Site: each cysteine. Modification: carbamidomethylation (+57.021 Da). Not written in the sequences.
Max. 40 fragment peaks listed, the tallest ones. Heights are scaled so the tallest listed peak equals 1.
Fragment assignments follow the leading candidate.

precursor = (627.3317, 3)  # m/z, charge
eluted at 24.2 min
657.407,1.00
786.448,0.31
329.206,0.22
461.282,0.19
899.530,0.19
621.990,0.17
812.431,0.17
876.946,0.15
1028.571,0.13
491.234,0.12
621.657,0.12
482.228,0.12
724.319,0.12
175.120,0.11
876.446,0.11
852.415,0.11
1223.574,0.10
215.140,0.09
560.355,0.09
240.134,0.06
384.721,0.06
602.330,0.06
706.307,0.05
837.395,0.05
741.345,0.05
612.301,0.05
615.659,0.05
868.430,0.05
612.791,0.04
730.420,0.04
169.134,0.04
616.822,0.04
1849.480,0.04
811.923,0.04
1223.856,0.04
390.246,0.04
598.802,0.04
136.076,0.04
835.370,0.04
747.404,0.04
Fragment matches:
ion	m/z
immonium Y	136.076
y1	175.120
b2-H2O	240.134
y6²⁺	329.206
y7-H2O²⁺	384.721
y3	390.246
y4	461.282
b8-H2O²⁺	482.228
b8²⁺	491.234
y5	560.355
b10²⁺	612.301
prec-NH3³⁺	621.657
prec-NH3³⁺ 13C	621.990
y6	657.407
b6-H2O	706.307
b6	724.319
y13²⁺	747.404
y7	786.448
y14²⁺	811.923
b7-NH3	835.370
b7	852.415
y15²⁺	876.446
y15²⁺ 13C	876.946
y8	899.530
y9	1028.571
b10	1223.574
Likeliest peptide: KEESSYKEIEPVASKR 99%
Formula: C81H134N22O29
Calculated monoisotopic mass: 1878.9687 Da
Error: +2.4 ppm
Backbone bonds with an ion: 12 of 15

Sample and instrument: Taxon: Homo sapiens. Sample details: treatment: SP1 motif DNA; method: label-free; reduction/alkylation: TCEP and MMTS. Cleavage enzyme: trypsin. MS/MS fragmentation: HCD.